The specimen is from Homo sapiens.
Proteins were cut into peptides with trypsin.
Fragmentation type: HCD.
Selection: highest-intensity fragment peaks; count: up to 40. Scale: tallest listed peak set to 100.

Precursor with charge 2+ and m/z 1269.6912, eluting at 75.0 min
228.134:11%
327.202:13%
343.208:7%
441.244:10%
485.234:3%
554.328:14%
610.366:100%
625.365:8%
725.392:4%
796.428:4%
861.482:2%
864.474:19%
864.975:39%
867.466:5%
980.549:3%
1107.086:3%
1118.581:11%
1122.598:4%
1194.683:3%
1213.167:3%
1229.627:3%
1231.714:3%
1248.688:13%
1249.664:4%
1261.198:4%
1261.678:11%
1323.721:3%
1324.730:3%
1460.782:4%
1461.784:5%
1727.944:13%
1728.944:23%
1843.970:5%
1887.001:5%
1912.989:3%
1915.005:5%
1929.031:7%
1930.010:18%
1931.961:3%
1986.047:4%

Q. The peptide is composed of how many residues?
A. 25 residues.

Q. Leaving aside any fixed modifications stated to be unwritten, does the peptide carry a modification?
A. Yes. To be listed: carbamylation on the N-terminus.

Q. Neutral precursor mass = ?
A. By the relation M = (m/z − 1.00728) × 2, M is 2537.368 Da.

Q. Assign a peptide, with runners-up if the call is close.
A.
  [+43.0058]-ALVNLAADPGLHETLLAADPGLPAR (0.99)

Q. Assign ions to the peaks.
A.
m/z 228.134: b2
m/z 327.202: b3
m/z 343.208: y3
m/z 441.244: b4
m/z 554.328: b5
m/z 610.366: y6
m/z 625.365: b6
m/z 725.392: y7
m/z 796.428: y8
m/z 864.474: y17 2+
m/z 864.975: y17 2+ isotope
m/z 867.466: y9
m/z 980.549: y10
m/z 1194.683: y12
m/z 1323.721: y13
m/z 1324.730: y13 isotope
m/z 1460.782: y14
m/z 1461.784: y14 isotope
m/z 1727.944: y17
m/z 1728.944: y17 isotope

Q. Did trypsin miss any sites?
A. Zero missed sites.

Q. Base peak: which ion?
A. m/z 610.366 is assigned as y6, that is, the last 6 residues (PGLPAR), charge 1+.